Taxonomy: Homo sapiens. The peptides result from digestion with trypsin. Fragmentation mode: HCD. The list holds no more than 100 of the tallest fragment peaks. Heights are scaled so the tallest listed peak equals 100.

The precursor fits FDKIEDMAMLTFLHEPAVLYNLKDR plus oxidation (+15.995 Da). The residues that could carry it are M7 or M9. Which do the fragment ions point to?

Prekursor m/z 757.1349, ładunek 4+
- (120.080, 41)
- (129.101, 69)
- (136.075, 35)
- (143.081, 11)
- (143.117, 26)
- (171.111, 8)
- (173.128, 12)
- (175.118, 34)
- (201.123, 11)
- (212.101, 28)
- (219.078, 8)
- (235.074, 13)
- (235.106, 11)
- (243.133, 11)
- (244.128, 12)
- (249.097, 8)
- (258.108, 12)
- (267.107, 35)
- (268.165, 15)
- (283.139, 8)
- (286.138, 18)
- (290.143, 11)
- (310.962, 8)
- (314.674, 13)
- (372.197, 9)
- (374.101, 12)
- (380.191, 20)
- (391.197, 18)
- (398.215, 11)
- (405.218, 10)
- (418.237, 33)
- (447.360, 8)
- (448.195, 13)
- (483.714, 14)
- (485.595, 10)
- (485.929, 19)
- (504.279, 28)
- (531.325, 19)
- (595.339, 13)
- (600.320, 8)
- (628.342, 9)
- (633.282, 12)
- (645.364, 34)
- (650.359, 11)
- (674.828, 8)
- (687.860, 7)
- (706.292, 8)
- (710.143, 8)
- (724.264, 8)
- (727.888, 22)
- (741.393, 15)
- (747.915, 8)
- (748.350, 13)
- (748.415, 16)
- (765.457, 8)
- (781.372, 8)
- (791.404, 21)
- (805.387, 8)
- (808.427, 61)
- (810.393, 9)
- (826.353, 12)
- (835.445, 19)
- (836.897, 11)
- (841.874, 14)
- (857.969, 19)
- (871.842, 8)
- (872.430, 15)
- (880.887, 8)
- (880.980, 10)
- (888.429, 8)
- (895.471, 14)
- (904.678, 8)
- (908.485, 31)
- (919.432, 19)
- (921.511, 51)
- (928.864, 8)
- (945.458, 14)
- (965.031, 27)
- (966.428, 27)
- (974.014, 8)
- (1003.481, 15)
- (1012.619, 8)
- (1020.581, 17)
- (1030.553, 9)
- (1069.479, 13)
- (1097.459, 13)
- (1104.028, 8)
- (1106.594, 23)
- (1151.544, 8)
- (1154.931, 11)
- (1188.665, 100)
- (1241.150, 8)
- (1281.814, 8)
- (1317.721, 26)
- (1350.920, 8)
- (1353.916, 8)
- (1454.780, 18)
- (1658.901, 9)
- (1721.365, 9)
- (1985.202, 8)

The assignment to M7 agrees with b7(2+) at 448.195, b8(2+) at 483.714 and b8 at 966.428, while the assignment to M9 does not. The site is M7, and the peptide is written FDKIEDM(+15.99)AMLTFLHEPAVLYNLKDR.

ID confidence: firm
Ions assigned:
- y1 +R, 175.118
- y2 +D, 290.143
- y3 +K, 418.237
- y4 +L, 531.325
- y5 +N, 645.364
- y6 +Y, 808.427
- y7 +L, 921.511
- y8 +V, 1020.581
- y10 +PA, 1188.665
- y11 +E, 1317.721
- y12 +H, 1454.780
- y12(2+), 727.888
- y12(3+), 485.595
- y14(2+) +FL, 857.969
- y15(2+) +T, 908.485
- y16(2+) +L, 965.031
- y17(2+) +M, 1030.553
- b3 +FDK, 391.197
- b4 +I, 504.279
- b6 +ED, 748.350
- b7(2+) +M(+15.99), 448.195
- b8 +A, 966.428
- b8(2+), 483.714
- b9 +M, 1097.459
- b15(2+), 919.432
- b17(2+) +PA, 1003.481
- y5-17, 628.342
- y5-17(2+), 314.674
- y6-17, 791.404
- y11-18(2+), 650.359
- b4-17(2+), 244.128
- a2, 235.106
- AV-28 internal, 143.117
- AV internal, 171.111
- M(+15.99)A internal, 219.078
- IE internal, 243.133
- HE-18 internal, 249.097
- HE internal, 267.107
- PAV internal, 268.165
- LHE internal, 380.191
- FLH internal, 398.215
- F immonium, 120.080
- Y immonium, 136.075